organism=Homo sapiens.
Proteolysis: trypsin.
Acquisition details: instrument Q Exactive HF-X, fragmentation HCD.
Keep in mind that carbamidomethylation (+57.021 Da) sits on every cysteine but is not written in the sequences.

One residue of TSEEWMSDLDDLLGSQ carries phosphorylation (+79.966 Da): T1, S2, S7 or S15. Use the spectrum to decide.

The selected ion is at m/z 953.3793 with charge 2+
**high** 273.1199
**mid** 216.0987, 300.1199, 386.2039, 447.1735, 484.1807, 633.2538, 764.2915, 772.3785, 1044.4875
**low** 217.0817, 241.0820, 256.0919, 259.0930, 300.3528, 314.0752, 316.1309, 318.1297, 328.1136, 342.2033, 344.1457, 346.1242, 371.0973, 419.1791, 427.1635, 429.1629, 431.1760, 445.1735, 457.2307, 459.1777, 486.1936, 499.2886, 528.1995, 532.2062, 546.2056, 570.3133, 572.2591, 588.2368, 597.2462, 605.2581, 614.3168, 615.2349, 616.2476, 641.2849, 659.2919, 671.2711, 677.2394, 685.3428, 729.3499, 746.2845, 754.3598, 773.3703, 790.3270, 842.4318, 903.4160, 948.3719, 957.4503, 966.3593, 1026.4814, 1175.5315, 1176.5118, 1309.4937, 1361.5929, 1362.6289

y3 at 371.0973, y4 at 484.1807 and b11 at 1309.4937: consistent with S15, not with S7. There is a fit between b4 at 447.1735, y4 at 484.1807 and b5 at 633.2538 and S15, and none between b4 at 447.1735, y4 at 484.1807 and b5 at 633.2538 and S2. Fits S15, not T1: b4 at 447.1735, y4 at 484.1807 and b5 at 633.2538. site: S15 | peptide: TSEEWMSDLDDLLGS(+79.97)Q.

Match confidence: near certain, 99%
Peaks accounted for:
- 273.1199: y3-H3PO4
- 386.2039: y4-H3PO4
- 216.0987: y2-H3PO4
- 447.1735: b4
- 633.2538: b5
- 300.1199: b3-H2O
- 484.1807: y4
- 764.2915: b6
- 1044.4875: y10-H3PO4
- 429.1629: b4-H2O
- 259.0930: internal EE
- 318.1297: b3
- 346.1242: internal SEE
- 344.1457: internal DLD
- 605.2581: a5
- 729.3499: y7-H3PO4
- 499.2886: y5-H3PO4
- 1175.5315: y11-H3PO4
- 1309.4937: b11
- 445.1735: internal EEW
- 614.3168: y6-H3PO4
- 842.4318: y8-H3PO4
- 746.2845: b6-H2O
- 371.0973: y3
- 457.2307: internal LDDL
- 316.1309: internal EW
- 314.0752: y2
- 427.1635: internal EEW-H2O
- 419.1791: a4
- 532.2062: internal SEEW
- 241.0820: internal EE-H2O
- 217.0817: internal SE
- 957.4503: y9-H3PO4
- 966.3593: b8
- 431.1760: internal SDLD
- 328.1136: internal SEE-H2O
- 342.2033: internal DLL